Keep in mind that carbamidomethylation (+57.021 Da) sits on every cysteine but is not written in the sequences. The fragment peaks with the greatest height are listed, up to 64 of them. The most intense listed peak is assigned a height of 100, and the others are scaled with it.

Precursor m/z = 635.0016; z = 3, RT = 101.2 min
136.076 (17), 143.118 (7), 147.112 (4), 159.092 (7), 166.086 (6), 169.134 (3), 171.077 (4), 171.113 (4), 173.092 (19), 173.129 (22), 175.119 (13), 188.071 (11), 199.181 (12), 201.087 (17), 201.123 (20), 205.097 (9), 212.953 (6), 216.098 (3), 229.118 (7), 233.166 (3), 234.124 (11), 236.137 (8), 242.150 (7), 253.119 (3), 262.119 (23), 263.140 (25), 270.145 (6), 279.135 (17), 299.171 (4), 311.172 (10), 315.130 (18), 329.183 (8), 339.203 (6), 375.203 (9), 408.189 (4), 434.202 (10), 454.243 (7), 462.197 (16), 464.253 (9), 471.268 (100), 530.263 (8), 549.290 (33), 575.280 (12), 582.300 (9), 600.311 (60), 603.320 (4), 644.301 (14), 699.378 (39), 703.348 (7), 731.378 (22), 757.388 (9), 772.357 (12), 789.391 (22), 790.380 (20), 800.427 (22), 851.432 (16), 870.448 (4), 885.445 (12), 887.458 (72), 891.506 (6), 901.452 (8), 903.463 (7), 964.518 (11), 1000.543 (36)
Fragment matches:
| m/z | ion |
|---|---|
| 175.12 | y1 +R |
| 471.27 | y4 +PAQ |
| 236.14 | y4(2+) |
| 600.31 | y5 +E |
| 699.38 | y6 +V |
| 800.43 | y7 +T |
| 887.46 | y8 +S |
| 1000.54 | y9 +I |
| 201.09 | b2 +AE |
| 315.13 | b3 +N |
| 462.20 | b4 +F |
| 575.28 | b5 +I |
| 703.35 | b6 +Q |
| 790.38 | b7 +S |
| 903.46 | b8 +I |
| 454.24 | y4-17 |
| 582.30 | y5-18 |
| 772.36 | b7-18 |
| 885.45 | b8-18 |
| 173.09 | a2 |
| 434.20 | a4 |
| 173.13 | int. SI-28 |
| 201.12 | int. SI |
| 216.10 | int. QS |
| 229.12 | int. VE |
| 234.12 | int. NF-28 |
| 242.15 | int. IQ |
| 262.12 | int. NF |
| 311.17 | int. IQS-18 |
| 329.18 | int. IQS |
| 375.20 | int. NFI |
Candidate: AENFIQSIISTVEPAQR, very high
Error: -0.9 ppm
Cleavages seen: 13 of 16
Species: Homo sapiens
Precursor neutral mass: 1901.983 Da

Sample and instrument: Source organism: Homo sapiens. Fragmentation technique: HCD.